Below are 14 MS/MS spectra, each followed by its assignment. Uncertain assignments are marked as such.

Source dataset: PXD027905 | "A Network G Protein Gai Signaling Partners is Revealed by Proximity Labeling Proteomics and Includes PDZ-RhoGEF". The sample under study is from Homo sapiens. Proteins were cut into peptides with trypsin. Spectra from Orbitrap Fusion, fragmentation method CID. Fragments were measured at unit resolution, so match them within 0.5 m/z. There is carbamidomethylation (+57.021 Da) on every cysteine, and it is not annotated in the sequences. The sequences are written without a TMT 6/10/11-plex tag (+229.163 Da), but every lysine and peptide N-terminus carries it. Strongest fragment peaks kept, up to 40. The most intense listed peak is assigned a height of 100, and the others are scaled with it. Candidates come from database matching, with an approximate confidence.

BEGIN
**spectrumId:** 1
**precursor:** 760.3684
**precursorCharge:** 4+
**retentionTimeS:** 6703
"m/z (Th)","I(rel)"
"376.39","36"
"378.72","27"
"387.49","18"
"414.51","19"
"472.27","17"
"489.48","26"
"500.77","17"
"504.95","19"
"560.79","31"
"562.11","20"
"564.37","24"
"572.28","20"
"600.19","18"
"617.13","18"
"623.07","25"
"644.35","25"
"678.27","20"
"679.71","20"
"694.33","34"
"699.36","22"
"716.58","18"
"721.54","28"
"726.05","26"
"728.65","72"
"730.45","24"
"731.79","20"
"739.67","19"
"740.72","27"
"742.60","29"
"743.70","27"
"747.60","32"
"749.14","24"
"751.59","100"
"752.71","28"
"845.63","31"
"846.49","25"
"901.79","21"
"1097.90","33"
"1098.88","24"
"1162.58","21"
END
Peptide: NAGSNTAYTQNYTEEVEYFNHK
Confidence: 60%
Alternative assignments: NGSLDSPGKQDTEEDEEEDEK [15%]
Neutral mass: 3037.444 Da
Peak assignments (best match):
376.39	y(1)
1097.90	y(15)(2+)
845.63	b(7)
644.35	y(13)(3+)
749.14	b(12)-H2O(2+)
901.79	y(12)(2+)
472.27	b(3)

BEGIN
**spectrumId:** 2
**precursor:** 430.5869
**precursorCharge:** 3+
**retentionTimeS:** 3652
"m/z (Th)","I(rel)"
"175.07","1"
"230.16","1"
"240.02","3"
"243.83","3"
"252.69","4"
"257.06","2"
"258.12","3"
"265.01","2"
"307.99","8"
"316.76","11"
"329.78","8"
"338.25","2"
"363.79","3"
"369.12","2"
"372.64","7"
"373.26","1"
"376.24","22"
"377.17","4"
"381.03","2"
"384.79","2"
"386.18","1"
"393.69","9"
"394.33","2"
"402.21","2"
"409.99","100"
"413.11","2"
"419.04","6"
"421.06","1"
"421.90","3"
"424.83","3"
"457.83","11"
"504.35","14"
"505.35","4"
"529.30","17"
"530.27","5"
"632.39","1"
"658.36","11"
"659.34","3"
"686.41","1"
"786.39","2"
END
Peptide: EAVEQQK
Confidence: 95%
Mass error: -0.3 ppm
Source protein: Ribosome-binding protein 1 (RRBP1, Q9P2E9)
Neutral mass: 1288.739 Da
Peak assignments:
376.24	y(1)
529.30	b(3)
504.35	y(2)
457.83	b(6)(2+)
316.76	y(3)(2+)
658.36	b(4)
393.69	b(5)(2+)
329.78	b(4)(2+)
530.27	b(3) M+1
505.35	y(2) M+1
377.17	y(1) M+1
252.69	y(2)(2+)
421.90	y(5)-H2O(2+)
659.34	b(4) M+1
786.39	b(5)
402.21	a(2)
632.39	y(3)

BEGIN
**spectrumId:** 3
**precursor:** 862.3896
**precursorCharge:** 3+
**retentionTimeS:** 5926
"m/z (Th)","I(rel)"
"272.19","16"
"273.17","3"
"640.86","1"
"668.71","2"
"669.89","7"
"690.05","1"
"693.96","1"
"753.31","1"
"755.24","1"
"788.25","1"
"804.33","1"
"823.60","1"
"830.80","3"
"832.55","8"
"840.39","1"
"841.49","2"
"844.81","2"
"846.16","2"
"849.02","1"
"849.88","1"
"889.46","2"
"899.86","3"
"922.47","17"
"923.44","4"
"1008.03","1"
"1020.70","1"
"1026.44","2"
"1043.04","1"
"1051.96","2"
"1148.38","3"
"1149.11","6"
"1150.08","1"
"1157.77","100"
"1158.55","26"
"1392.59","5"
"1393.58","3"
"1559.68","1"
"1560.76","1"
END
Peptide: GNVYGSDPFETYHTGCSPDPR
Confidence: 90%
Mass error: -0.8 ppm
Source protein: Leucine-rich repeats and immunoglobulin-like domains protein 3 (LRIG3, Q6UXM1)
Neutral mass: 2584.147 Da
Peak assignments:
1157.77	b(19)(2+)
922.47	b(7)
272.19	y(2)
832.55	y(14)(2+)
923.44	b(7) M+1
899.86	b(14)(2+)
889.46	y(8)
1026.44	y(9)

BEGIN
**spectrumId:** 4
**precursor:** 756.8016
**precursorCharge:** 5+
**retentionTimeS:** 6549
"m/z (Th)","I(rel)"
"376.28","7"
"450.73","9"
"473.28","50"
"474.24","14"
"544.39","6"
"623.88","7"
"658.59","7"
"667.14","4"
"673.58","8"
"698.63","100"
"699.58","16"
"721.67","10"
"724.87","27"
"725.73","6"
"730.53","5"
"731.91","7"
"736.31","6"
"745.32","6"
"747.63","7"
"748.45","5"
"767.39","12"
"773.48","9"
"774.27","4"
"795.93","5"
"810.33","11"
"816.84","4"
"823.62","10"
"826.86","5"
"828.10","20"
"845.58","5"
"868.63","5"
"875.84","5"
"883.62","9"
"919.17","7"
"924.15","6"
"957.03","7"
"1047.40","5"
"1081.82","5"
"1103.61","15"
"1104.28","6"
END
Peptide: SILKPSTPIPPQEGEEVGESSEEQDNAPK
Confidence: 90%
Mass error: -0.1 ppm
Source protein: Tight junction protein 2 (TJP2, Q9UDY2)
Neutral mass: 3778.972 Da
Peak assignments:
698.63	b(9)(2+)
473.28	y(2)
474.24	y(2) M+1
773.48	y(5)
883.62	b(4)-NH3
623.88	y(9)(2+)
376.28	y(1)
731.91	y(11)(2+)
544.39	y(3)
924.15	b(13)(2+)
1081.82	b(16)(2+)

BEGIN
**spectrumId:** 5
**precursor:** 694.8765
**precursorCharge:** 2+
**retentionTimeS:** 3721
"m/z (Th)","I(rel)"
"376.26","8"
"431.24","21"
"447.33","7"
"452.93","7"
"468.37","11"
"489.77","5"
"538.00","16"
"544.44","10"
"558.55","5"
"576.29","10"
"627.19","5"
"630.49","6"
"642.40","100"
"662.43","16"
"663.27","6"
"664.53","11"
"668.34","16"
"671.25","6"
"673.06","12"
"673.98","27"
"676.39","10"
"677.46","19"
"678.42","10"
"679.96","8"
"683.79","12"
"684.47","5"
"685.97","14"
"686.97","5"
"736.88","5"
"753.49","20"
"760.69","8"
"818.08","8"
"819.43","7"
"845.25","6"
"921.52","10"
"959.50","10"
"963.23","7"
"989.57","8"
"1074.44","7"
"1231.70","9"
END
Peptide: GIGTAYEGHVR
Confidence: 90%
Mass error: -1.9 ppm
Source protein: Serine/threonine-protein kinase MRCK alpha (CDC42BPA, Q5VT25)
Neutral mass: 1387.738 Da
Peak assignments:
685.97	parent-H2O(2+)
468.37	y(4)
921.52	b(7)
989.57	y(9)
760.69	y(6)
558.55	b(4)

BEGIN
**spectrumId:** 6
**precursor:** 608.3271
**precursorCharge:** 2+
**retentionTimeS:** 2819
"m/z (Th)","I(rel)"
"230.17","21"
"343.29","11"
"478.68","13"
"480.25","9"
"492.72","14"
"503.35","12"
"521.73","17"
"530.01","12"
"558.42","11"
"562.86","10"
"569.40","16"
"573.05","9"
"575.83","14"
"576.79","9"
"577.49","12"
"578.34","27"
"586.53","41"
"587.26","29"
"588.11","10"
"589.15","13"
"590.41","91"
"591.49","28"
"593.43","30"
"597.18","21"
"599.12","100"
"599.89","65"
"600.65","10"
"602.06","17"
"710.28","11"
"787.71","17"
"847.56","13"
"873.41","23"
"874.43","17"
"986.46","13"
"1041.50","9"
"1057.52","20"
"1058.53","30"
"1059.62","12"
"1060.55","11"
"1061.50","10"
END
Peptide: ICTVSGHGR
Confidence: 95%
Mass error: +0.3 ppm
Source protein: Obscurin-like protein 1 (OBSL1, O75147)
Neutral mass: 1214.640 Da
Peak assignments:
599.12	parent-H2O(2+)
873.41	y(8)
874.43	y(8) M+1
847.56	b(6)
503.35	b(2)
343.29	b(1)
1041.50	b(8)

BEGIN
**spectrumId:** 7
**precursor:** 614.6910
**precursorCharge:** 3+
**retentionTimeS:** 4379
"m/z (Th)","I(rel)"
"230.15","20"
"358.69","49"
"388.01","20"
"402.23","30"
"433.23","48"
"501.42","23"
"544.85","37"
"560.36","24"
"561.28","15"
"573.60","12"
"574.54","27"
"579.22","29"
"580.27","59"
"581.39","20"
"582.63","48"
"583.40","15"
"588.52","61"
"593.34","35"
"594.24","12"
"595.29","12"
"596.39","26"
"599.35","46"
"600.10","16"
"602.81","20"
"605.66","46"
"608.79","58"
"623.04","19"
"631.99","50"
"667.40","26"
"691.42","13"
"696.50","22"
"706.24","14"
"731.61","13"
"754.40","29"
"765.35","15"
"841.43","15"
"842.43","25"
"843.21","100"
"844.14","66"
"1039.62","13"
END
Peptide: KESPTSSSFGK
Confidence: 99%
Mass error: +0.5 ppm
Source protein: Zinc finger protein 318 (ZNF318, Q5VUA4)
Neutral mass: 1841.051 Da
Peak assignments:
588.52	b(7)(2+)
580.27	y(3)
608.79	parent-H2O(3+)
631.99	b(8)(2+)
358.69	b(2)(2+)
433.23	y(2)
544.85	b(6)(2+)
402.23	b(3)(2+)
754.40	y(5)
579.22	b(7)-H2O(2+)
667.40	y(4)
501.42	b(5)(2+)
696.50	b(9)-H2O(2+)
581.39	y(3) M+1
623.04	b(8)-H2O(2+)
841.43	y(6)
1039.62	y(8)

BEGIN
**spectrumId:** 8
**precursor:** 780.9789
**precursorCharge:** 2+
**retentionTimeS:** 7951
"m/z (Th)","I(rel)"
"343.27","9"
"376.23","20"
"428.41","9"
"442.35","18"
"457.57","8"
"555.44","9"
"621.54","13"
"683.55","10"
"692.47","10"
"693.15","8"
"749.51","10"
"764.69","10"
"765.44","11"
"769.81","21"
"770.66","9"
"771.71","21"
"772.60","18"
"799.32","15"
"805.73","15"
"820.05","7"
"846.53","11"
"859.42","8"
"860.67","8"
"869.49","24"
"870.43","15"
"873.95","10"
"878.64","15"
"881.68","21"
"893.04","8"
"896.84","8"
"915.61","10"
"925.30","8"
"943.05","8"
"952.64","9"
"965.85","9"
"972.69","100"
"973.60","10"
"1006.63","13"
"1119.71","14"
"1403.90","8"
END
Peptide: LVLQSVANMK
Confidence: 99%
Mass error: -2.7 ppm
Source protein: Homeobox protein SIX4 (SIX4, Q9UIU6)
Neutral mass: 1559.943 Da
Peak assignments:
869.49	b(6)
376.23	y(1)
442.35	b(2)
878.64	y(6)
870.43	b(6) M+1
1119.71	y(8)
1006.63	y(7)
621.54	y(3)
683.55	b(4)
692.47	y(4)
555.44	b(3)
343.27	b(1)

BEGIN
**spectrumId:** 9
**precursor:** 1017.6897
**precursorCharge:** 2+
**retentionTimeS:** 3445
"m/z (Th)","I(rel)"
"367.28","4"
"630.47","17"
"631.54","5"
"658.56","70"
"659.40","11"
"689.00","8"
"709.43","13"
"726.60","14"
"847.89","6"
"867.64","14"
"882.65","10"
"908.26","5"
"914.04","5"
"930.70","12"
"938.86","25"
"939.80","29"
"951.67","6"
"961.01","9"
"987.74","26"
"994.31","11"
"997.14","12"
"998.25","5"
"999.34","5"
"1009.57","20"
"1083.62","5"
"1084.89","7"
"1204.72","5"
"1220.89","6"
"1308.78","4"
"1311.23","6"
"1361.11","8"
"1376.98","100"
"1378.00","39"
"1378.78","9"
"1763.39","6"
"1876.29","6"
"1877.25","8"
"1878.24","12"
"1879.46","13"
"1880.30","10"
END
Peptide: AKPPVKPKPR
Confidence: 99%
Mass error: -0.0 ppm
Source protein: 182 kDa tankyrase-1-binding protein (TNKS1BP1, Q9C0C2)
Neutral mass: 2033.365 Da
Peak assignments:
1376.98	y(8)
658.56	b(2)
1378.00	y(8) M+1
1009.57	parent-NH3(2+)
630.47	a(2)
726.60	y(4)
867.64	y(9)(2+)
709.43	y(4)-NH3
930.70	b(9)(2+)
659.40	b(2) M+1
689.00	y(8)(2+)
1763.39	b(8)
951.67	b(5)
1083.62	y(5)
1308.78	b(6)

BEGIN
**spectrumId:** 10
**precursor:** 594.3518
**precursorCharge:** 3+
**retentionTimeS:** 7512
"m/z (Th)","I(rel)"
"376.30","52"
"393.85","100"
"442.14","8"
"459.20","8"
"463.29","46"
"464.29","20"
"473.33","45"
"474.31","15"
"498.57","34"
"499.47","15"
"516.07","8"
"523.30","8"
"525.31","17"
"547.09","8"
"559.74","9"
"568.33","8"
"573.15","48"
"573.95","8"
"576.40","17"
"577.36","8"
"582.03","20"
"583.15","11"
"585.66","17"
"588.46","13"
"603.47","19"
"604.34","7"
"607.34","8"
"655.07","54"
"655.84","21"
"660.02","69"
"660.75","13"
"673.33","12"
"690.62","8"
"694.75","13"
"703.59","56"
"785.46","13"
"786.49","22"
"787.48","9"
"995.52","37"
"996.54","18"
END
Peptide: NCPPSPLPLISK
Confidence: 90%
Mass error: +0.7 ppm
Source protein: MAP7 domain-containing protein 3 (MAP7D3, Q8IWC1)
Neutral mass: 1780.034 Da
Peak assignments:
393.85	y(5)(2+)
660.02	b(10)(2+)
703.59	b(11)(2+)
376.30	y(1)
463.29	y(2)
995.52	b(7)
498.57	b(7)(2+) or y(7)(2+)
786.49	y(5)
582.03	y(9)-H2O(2+)
603.47	b(9)(2+)
996.54	b(7) M+1
576.40	y(3)
785.46	b(5)
588.46	parent-H2O(3+)
787.48	y(5) M+1
547.09	b(8)(2+)
577.36	y(3) M+1

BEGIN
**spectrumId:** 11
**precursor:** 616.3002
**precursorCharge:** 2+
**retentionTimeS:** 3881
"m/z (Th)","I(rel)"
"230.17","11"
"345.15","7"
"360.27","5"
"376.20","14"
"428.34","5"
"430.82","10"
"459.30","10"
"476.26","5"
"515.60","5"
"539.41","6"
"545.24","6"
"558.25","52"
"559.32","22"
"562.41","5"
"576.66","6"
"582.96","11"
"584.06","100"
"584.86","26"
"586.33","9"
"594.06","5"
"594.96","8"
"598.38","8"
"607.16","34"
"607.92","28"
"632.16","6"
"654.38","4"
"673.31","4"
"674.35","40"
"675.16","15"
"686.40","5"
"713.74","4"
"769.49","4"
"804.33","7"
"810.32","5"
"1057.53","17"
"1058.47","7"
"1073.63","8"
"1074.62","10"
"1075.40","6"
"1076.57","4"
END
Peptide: DITDHMDR
Confidence: 95%
Mass error: -0.6 ppm
Neutral mass: 1230.586 Da
Peak assignments:
558.25	y(4)
674.35	b(4)
607.16	parent-H2O(2+)
559.32	b(3)
1057.53	b(7)
675.16	b(4) M+1
345.15	b(1)
1058.47	b(7) M+1
673.31	y(5)

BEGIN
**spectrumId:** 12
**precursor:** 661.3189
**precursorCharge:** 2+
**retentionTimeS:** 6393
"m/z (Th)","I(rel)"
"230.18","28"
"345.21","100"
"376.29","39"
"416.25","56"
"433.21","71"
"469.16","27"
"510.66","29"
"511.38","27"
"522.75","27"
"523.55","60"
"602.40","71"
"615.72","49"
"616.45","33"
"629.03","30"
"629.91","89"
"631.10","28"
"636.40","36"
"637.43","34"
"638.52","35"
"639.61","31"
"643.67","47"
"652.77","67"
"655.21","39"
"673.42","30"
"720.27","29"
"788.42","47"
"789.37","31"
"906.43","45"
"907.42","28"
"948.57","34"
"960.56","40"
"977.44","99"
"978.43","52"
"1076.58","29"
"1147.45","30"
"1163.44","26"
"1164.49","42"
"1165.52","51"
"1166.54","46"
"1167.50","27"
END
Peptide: DAWWCQAR
Confidence: 99%
Mass error: -0.3 ppm
Source protein: Docking protein 1 (DOK1, Q99704)
Neutral mass: 1320.623 Da
Peak assignments:
345.21	b(1)
977.44	y(7)
602.40	b(3)
416.25	b(2)
978.43	y(7) M+1
788.42	b(4)
906.43	y(6)
948.57	b(5)
789.37	b(4) M+1
1147.45	b(7)
1076.58	b(6)
720.27	y(5)
907.42	y(6) M+1

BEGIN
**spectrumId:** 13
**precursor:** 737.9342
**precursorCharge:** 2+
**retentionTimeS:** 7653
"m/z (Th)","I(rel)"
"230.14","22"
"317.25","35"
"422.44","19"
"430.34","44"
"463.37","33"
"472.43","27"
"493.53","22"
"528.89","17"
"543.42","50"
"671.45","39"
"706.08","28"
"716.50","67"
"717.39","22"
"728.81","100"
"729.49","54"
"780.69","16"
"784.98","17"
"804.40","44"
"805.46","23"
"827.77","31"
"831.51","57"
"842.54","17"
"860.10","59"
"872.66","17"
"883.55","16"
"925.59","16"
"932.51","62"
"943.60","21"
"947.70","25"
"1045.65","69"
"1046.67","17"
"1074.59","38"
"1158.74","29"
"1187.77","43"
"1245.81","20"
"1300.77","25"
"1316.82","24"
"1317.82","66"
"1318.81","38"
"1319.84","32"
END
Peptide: SILQGNTMLLR
Confidence: 99%
Mass error: -0.1 ppm
Source protein: Ventricular zone-expressed PH domain-containing protein homolog 1 (VEPH1, Q14D04)
Neutral mass: 1473.854 Da
Peak assignments:
728.81	parent-H2O(2+)
1045.65	y(9)
932.51	y(8)
543.42	b(3)
430.34	b(2)
804.40	y(7)
1187.77	b(9)
671.45	b(4)
1074.59	b(8)
317.25	b(1)
1158.74	y(10)
1300.77	b(10)
805.46	y(7) M+1
943.60	b(7)
1046.67	y(9) M+1
842.54	b(6)
925.59	b(7)-H2O

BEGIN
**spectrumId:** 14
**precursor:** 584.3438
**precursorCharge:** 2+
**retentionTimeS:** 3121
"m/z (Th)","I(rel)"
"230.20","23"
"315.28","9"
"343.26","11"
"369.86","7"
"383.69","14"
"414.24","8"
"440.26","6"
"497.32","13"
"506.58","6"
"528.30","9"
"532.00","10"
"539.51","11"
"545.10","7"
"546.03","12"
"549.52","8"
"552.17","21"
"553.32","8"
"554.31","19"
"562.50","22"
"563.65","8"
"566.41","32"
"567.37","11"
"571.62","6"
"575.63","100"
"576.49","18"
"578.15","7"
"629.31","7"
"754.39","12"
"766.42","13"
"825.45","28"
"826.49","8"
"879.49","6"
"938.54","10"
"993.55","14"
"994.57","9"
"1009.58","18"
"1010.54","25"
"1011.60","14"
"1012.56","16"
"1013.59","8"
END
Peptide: IANTHLNR
Confidence: 99%
Mass error: +0.6 ppm
Source protein: Kinesin-like protein KIF23 (KIF23, Q02241)
Neutral mass: 1166.673 Da
Peak assignments:
575.63	parent-H2O(2+)
825.45	y(7)
383.69	b(5)(2+)
993.55	b(7)
497.32	b(7)(2+)
766.42	b(5)
754.39	y(6)
343.26	b(1)
315.28	a(1)
994.57	b(7) M+1
528.30	b(3)
414.24	b(2)
826.49	y(7) M+1
629.31	b(4)
879.49	b(6)
440.26	b(6)(2+)